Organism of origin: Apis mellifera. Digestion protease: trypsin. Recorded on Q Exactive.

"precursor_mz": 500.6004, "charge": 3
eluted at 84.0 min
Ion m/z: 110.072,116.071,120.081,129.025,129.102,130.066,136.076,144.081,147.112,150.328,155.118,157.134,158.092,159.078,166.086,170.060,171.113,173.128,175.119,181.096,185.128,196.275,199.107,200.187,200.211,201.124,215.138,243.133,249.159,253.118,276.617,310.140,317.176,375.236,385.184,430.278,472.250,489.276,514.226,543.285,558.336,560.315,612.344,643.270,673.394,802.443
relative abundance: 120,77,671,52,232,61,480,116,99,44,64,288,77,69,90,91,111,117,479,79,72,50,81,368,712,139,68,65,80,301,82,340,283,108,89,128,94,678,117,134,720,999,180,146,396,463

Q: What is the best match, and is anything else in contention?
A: LAPTWEELANSLR
Reliability: 99%

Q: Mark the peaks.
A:
| m/z | ion |
|---|---|
| 157.134 | a2 |
| 158.092 | y1-NH3 |
| 175.119 | y1 |
| 185.128 | b2 |
| 375.236 | y3 |
| 385.184 | int(PTW) |
| 472.250 | y4-NH3 |
| 489.276 | y4 |
| 514.226 | int(PTWE) |
| 543.285 | y5-NH3 |
| 560.315 | y5 |
| 643.270 | int(PTWEE) |
| 673.394 | y6 |
| 802.443 | y7 |

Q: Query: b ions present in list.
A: b2.

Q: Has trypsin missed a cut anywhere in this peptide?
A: There are none.